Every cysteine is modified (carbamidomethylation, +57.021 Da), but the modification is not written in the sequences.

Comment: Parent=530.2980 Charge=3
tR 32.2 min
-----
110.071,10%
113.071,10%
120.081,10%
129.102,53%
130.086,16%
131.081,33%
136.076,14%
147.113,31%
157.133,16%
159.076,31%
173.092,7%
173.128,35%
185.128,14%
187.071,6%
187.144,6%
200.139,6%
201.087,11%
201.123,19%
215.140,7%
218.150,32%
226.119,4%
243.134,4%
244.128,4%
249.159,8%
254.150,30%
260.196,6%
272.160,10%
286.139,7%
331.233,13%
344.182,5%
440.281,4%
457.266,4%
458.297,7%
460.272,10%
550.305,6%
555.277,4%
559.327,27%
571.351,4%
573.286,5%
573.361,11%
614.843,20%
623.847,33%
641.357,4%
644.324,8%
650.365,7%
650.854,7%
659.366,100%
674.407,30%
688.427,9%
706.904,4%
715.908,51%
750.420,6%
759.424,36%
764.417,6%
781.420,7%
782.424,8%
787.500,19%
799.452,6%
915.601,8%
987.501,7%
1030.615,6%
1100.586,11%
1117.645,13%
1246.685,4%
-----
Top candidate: ASLAESDKITLEIAK (very strong)
Mods: none; Formula: C69H121N17O25; Precursor mass error: +0.1 ppm; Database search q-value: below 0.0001; From protein: H(+)-transporting two-sector ATPase (NEZAVI_LOCUS10149, A0A9P0HFF8); Location: 495-509; Order not shown by the fragments: K8-I9
Annotated peaks: 147.113 is y(1); 218.150 is y(2); 331.233 is y(3); 460.272 is y(4); 573.361 is y(5); 674.407 is y(6); 458.297 is y(8)^2; 1030.615 is y(9); 1117.645 is y(10); 559.327 is y(10)^2; 1246.685 is y(11); 623.847 is y(11)^2; 659.366 is y(12)^2; 715.908 is y(13)^2; 759.424 is y(14)^2; 159.076 is b(2); 272.160 is b(3); 129.102 is y(1)-H2O; 130.086 is y(1)-NH3; 200.139 is y(2)-H2O; 201.123 is y(2)-NH3; 614.843 is y(11)-H2O^2; 650.365 is y(12)-H2O^2; 650.854 is y(12)-NH3^2; 706.904 is y(13)-H2O^2; 750.420 is y(14)-H2O^2; 254.150 is b(3)-H2O; 131.081 is a(2); 157.133 is LA-CO internal; 173.092 is AE-CO internal; 185.128 is LA internal; 187.144 is IT-CO internal; 201.087 is AE internal; 215.140 is IT internal; 243.134 is LE internal; 244.128 is DK internal; 344.182 is TLE internal; 457.266 is ITLE internal

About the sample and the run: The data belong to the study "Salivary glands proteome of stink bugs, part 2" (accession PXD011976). The sample under study is from Nezara viridula. The peptides come from proteins digested with trypsin. Analysis was carried out on Q Exactive Plus.